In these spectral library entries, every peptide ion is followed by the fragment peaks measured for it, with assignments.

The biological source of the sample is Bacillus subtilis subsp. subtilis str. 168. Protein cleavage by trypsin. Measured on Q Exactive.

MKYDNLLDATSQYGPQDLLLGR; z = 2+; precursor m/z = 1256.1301
<129.103, 319>;
<175.119, 112> y1;
<183.113, 51>;
<185.164, 313>;
<210.600, 191>;
<213.160, 419>;
<232.140, 395> y2;
<240.134, 109>;
<245.127, 46>;
<249.461, 41>;
<254.149, 45>;
<260.143, 134> b2;
<283.141, 100> int GPQ;
<345.224, 216> y3;
<353.220, 136>;
<393.139, 68> int YDN;
<423.206, 101> b3;
<458.307, 138> y4;
<462.270, 223>;
<538.231, 138> b4;
<571.390, 307> y5;
<652.273, 44> b5;
<670.271, 68>;
<686.417, 62> y6;
<765.359, 82> b6;
<766.346, 75>;
<878.438, 179> b7;
<911.531, 144> y8;
<968.554, 516> y9;
<993.468, 265> b8;
<1064.507, 115> b9;
<1131.615, 251> y10;
<1259.633, 91>;
<1346.707, 349> y12;
<1447.745, 289> y13;
<1518.788, 214> y14;
<1633.845, 251>;
<1634.812, 235>;
<1746.872, 197>;
<2511.254, 999> prec
Confidence: confident

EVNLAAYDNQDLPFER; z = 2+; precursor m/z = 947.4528
<127.642, 89>;
<136.074, 95> immonium Y;
<175.119, 223> y1;
<192.069, 89>;
<200.138, 117> int NL-CO;
<201.123, 163> a2;
<210.455, 858>;
<211.107, 231> b2-H2O;
<228.134, 225> int NL;
<229.118, 130> b2;
<299.171, 153> int NLA;
<325.151, 539> b3-H2O;
<343.160, 382> b3;
<509.273, 93> b5-H2O;
<548.283, 999> y4;
<560.147, 90>;
<661.365, 174> y5;
<766.017, 84>;
<780.173, 156>;
<1133.514, 230> y9;
<1296.562, 184> y10;
<1297.594, 248>;
<1367.612, 327> y11;
<1368.645, 128>;
<1438.646, 555> y12;
<1947.313, 112>
Confidence: confident

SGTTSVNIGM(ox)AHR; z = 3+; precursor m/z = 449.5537
<110.072, 948> immonium H;
<117.066, 307> a2;
<129.103, 245>;
<130.087, 327>;
<136.052, 152>;
<136.076, 302>;
<142.601, 118>;
<145.061, 498> b2;
<147.114, 124>;
<159.077, 134>;
<159.113, 392>;
<175.119, 642> y1;
<183.112, 149>;
<185.092, 378>;
<189.087, 131>;
<198.120, 121>;
<200.103, 387>;
<200.140, 257>;
<203.103, 148>;
<212.386, 666>;
<214.118, 263>;
<262.150, 414>;
<263.153, 597>;
<270.145, 219>;
<312.176, 146> y2;
<383.213, 543> y3;
<416.191, 118>;
<523.277, 749>;
<587.274, 999> y5;
<597.263, 137>;
<636.354, 151> y6-CH4SO;
<700.351, 149> y6;
<750.404, 244> y7-CH4SO;
<814.402, 247> y7
Confidence: confident